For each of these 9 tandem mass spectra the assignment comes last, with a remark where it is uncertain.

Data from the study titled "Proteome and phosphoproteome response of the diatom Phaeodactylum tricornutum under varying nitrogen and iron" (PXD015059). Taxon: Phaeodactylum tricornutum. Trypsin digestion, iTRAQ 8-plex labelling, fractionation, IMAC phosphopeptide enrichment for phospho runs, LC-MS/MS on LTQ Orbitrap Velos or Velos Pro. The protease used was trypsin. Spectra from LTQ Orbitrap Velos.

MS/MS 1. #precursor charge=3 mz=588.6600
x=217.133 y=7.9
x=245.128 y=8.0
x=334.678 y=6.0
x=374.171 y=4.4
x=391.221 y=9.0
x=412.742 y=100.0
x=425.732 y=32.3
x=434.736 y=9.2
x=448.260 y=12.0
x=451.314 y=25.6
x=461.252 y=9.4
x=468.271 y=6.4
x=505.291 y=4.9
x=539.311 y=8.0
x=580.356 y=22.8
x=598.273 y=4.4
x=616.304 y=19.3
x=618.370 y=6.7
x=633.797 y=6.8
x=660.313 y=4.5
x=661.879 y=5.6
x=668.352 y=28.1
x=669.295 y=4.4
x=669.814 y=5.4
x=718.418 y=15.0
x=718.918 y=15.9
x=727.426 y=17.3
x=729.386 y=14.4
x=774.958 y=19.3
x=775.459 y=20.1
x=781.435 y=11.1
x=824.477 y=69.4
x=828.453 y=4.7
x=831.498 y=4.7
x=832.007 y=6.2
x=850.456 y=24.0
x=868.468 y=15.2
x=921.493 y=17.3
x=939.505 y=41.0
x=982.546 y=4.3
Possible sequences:
* (+304.21)-YAELSAPFEK(+304.21) selected as M+1	99%
Fragment assignments:
412.74: y4^2+
824.48: y4
939.51: b6
668.35: b3
451.31: y1
850.46: b5-H2O
580.36: y2
727.43: y3
921.49: b6-H2O
868.47: b5
448.26: y5^2+
781.44: b4
245.13: int PF
539.31: b2
217.13: int PF-CO
468.27: b1
374.17: int PFE
982.55: y6

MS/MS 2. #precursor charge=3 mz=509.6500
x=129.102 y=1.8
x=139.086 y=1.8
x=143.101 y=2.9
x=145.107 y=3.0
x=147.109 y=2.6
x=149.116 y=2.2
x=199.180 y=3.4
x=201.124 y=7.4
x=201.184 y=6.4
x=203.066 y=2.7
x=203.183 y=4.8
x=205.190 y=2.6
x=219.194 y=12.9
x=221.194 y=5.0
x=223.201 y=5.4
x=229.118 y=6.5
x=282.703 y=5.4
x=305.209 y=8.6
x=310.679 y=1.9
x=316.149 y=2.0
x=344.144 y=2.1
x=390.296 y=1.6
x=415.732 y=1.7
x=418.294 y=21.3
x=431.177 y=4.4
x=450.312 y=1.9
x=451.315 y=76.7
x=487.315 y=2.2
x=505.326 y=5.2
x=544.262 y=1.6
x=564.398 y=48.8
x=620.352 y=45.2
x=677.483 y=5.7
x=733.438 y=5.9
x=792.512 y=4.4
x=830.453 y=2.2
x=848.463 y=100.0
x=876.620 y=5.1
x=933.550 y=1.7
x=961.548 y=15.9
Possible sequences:
* (+304.21)-LSDLDILK(+304.21) selected as M+2	99%
Fragment assignments:
848.46: b5
451.32: y1
564.40: y2
620.35: b3
418.29: b1
961.55: b6
305.21: intact tag
201.12: int DL-CO
229.12: int DL
733.44: b4
677.48: y3
282.70: y2^2+
505.33: b2
431.18: int SDLD
792.51: y4
203.07: int SD
830.45: b5-H2O
487.32: b2-H2O
344.14: int DLD
316.15: int SDL
933.55: a6
390.30: a1

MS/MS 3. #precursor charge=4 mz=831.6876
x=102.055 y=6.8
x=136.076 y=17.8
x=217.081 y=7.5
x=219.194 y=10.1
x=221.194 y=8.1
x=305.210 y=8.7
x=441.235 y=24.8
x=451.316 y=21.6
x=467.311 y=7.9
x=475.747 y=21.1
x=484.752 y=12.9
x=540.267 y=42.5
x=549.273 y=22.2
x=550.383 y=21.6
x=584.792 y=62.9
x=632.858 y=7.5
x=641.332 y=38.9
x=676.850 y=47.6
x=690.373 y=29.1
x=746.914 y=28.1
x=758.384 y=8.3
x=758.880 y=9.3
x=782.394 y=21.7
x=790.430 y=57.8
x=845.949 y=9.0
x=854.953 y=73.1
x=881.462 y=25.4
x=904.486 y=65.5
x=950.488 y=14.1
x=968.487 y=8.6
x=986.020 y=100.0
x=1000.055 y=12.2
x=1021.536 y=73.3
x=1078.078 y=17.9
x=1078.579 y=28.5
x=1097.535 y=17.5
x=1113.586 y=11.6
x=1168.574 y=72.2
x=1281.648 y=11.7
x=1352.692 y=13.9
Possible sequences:
* (+304.21)-NFTDVSEAIAYVESLDESDRQVVK(+304.21) selected as M+1	99%
Fragment assignments:
986.02: y14^2+
1021.54: y15^2+
854.95: y12^2+
1168.57: b8
904.49: y13^2+
790.43: y11^2+
690.37: y9^2+
1078.58: y16^2+ 13C
746.91: y10^2+
881.46: b5
782.39: b4
451.32: y1
550.38: y2
1078.08: y16^2+
136.08: imm Y
1097.54: b7
950.49: b6-H2O
1352.69: b10
1281.65: b9
1113.59: y17^2+
845.95: y12-H2O^2+
305.21: intact tag
968.49: b6
467.31: y5^2+
217.08: int TD
632.86: y8^2+
102.06: imm E

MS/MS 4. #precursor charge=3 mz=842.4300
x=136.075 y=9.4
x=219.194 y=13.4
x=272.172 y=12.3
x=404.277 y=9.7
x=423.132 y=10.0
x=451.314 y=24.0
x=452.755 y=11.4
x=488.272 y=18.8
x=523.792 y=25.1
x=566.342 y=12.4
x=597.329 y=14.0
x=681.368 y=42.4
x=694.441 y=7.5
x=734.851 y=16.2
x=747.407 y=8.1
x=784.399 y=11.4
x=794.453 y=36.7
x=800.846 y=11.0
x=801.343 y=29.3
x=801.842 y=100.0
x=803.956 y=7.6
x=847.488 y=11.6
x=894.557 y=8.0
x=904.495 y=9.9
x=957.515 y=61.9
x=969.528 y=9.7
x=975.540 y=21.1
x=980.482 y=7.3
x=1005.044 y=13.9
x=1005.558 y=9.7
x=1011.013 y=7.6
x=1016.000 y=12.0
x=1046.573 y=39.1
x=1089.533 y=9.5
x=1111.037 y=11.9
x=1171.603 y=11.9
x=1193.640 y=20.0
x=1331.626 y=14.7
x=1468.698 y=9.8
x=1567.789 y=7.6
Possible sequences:
* (+304.21)-VASDGLGAAFC(+57.02)DVYLDDK(+304.21) selected as M+1	99%
Fragment assignments:
957.52: y5
681.37: y3
1046.57: b9
794.45: y4
451.31: y1
975.54: b8
1193.64: b10
1331.63: y8
566.34: y2
1171.60: y7
847.49: b6
423.13: int FC(+57.02)D
904.50: b7
1468.70: b12
404.28: b1
136.08: imm Y
1567.79: b13

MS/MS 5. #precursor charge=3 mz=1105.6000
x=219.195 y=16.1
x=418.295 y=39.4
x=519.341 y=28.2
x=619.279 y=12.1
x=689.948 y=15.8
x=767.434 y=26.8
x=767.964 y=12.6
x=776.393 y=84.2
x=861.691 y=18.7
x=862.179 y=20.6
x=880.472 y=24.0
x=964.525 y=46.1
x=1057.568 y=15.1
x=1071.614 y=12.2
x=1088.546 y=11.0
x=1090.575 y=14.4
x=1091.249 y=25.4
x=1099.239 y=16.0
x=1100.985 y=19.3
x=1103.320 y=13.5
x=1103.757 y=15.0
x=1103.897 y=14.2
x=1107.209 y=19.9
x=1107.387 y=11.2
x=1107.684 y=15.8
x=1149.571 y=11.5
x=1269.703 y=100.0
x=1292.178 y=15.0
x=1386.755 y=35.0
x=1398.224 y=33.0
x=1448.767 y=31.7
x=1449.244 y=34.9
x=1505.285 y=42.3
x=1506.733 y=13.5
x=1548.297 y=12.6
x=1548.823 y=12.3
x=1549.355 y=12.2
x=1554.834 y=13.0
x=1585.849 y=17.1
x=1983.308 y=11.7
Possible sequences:
* (+304.21)-ITPDAVIGWEPAPEPIK(+304.21)DPEVFER selected as M+1	90%
Fragment assignments:
1269.70: b18^2+
776.39: y6
964.53: y14^2+
418.30: b1
1386.76: b10
1398.22: y22^2+
1448.77: y23^2+
519.34: b2
767.43: y10^2+
880.47: y12^2+
1292.18: y20^2+
1554.83: b12
1071.61: b8

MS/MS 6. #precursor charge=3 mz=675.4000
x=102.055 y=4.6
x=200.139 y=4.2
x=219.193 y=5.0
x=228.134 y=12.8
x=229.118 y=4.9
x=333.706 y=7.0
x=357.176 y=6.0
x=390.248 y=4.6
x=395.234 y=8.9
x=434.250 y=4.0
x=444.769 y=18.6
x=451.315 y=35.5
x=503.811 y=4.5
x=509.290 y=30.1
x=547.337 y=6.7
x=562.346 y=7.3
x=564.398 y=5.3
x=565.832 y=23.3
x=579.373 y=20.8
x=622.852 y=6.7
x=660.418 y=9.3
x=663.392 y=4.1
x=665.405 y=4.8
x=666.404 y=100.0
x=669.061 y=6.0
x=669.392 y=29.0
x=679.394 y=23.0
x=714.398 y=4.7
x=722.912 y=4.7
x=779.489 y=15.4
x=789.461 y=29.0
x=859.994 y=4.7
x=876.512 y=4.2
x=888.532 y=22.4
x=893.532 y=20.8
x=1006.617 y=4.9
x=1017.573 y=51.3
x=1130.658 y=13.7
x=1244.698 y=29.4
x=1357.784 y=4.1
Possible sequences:
* (+304.21)-EILEVELNISQK(+304.21) selected as M+1	99%
Fragment assignments:
666.40: y3
1017.57: b6
451.32: y1
1244.70: b8
669.39: p-NH3^3+
789.46: b4
888.53: b5
579.37: y2
893.53: y5
779.49: y4
1130.66: b7
228.13: int LN
660.42: b3
562.35: y2-NH3
333.71: y3^2+
547.34: b2
669.06: p-H2O^3+
357.18: int ELN
229.12: int EV
1006.62: y6
390.25: y4^2+
102.06: imm E
503.81: y6^2+
200.14: int LN-CO
876.51: y5-NH3
1357.78: b9
434.25: b1

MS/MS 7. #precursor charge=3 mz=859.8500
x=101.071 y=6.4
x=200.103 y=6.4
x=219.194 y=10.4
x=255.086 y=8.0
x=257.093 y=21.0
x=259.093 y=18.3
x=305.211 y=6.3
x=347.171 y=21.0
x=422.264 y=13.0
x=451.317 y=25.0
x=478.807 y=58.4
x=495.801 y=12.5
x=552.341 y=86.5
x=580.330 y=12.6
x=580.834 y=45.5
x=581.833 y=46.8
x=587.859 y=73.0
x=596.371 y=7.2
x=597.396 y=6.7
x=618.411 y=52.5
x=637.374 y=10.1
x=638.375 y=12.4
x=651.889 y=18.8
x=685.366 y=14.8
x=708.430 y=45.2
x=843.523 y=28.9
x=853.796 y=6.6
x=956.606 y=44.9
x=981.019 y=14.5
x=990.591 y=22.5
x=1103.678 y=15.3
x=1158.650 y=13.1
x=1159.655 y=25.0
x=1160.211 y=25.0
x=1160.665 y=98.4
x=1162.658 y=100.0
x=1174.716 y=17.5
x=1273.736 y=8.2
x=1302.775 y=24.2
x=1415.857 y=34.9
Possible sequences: no confident match

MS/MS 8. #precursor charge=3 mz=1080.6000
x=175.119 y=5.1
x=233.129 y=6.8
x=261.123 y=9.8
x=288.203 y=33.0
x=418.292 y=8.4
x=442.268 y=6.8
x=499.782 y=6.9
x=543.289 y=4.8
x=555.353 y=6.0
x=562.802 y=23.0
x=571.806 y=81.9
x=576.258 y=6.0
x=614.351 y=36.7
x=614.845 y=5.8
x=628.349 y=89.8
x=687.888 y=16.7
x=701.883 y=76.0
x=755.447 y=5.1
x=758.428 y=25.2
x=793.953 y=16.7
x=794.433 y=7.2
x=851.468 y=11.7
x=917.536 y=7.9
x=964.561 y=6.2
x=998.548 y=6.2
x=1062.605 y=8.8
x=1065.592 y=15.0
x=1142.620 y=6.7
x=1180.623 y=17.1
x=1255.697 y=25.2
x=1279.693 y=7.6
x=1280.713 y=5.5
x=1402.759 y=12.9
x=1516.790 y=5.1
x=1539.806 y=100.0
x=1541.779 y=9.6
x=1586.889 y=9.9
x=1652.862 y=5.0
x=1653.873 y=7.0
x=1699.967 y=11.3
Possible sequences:
* (+304.21)-LHSIQDSGLFIAIPYVDTISYVVDIR selected as M+1	99%
Fragment assignments:
1539.81: y13
628.35: b9^2+
571.81: b8^2+
701.88: b10^2+
288.20: y2
758.43: b11^2+
1255.70: b9
562.80: b8-H2O^2+
1180.62: y10
793.95: b12^2+
1065.59: y9
1402.76: b10
851.47: y7
1699.97: b13
1586.89: b12
261.12: int PY
418.29: b1
1279.69: y11
1653.87: y14 13C
499.78: b6^2+
233.13: int PY-CO
442.27: b5^2+
1142.62: b8
998.55: b6
964.56: y8
555.35: b2
175.12: y1
1652.86: y14
543.29: b7^2+

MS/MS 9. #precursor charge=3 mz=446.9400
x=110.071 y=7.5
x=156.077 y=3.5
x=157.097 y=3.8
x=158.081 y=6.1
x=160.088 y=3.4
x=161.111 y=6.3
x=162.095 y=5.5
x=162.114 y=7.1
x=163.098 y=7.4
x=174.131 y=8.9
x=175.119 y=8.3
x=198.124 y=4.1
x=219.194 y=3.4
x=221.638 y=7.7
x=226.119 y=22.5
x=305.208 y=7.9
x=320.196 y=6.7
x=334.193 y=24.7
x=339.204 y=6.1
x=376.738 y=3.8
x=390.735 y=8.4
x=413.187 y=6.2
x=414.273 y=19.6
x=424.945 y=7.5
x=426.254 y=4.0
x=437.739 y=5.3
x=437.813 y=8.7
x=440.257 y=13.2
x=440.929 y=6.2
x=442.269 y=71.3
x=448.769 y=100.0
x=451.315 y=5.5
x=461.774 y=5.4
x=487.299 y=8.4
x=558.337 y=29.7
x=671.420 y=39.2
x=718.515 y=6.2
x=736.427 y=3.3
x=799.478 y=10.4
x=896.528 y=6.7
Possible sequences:
* (+304.21)-HPQIAALQR selected as M+1	99%
Fragment assignments:
448.77: y8^2+
442.27: b1
671.42: y6
558.34: y5
334.19: b3^2+
226.12: int PQ
414.27: a1
440.26: y8-NH3^2+
799.48: y7
390.74: b4^2+
487.30: y4
175.12: y1
221.64: b1^2+
110.07: imm H
896.53: y8
440.93: p-NH3^3+
339.20: int PQI
461.77: b6^2+
198.12: int PQ-CO
426.25: b5^2+